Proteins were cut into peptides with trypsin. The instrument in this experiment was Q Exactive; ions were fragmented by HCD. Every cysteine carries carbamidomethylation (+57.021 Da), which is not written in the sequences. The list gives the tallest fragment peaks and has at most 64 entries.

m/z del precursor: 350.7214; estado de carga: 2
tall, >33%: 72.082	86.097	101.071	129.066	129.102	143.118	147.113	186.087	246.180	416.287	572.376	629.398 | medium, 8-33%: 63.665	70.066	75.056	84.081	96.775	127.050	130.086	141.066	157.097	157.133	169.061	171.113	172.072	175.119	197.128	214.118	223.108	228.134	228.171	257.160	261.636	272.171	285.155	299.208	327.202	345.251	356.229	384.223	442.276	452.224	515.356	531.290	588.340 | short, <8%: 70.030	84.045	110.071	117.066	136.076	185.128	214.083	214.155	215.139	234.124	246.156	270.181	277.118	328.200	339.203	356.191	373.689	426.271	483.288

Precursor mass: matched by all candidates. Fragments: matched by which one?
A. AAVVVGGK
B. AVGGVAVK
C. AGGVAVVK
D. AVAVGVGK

Final answer: C, AGGVAVVK. Tally of matched b and y ions: 2 for A, 8 for B, 11 for C and 3 for D.

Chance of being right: 0.99
Ions assigned: 147.11 -> y1 +K; 246.18 -> y2 +V; 345.25 -> y3 +V; 416.29 -> y4 +A; 515.36 -> y5 +V; 572.38 -> y6 +G; 629.40 -> y7 +G; 129.07 -> b2 +AG; 186.09 -> b3 +G; 285.16 -> b4 +V; 356.19 -> b5 +A; 129.10 -> y1-H2O; 130.09 -> y1-NH3; 228.17 -> y2-H2O; 101.07 -> a2; 257.16 -> a4; 328.20 -> a5; 143.12 -> VA-CO internal; 157.10 -> GV internal; 171.11 -> VA internal; 214.12 -> GGV internal; 228.13 -> GVA internal; 270.18 -> VAV internal; 327.20 -> GVAV internal; 72.08 -> immonium V; 84.08 -> immonium K-NH3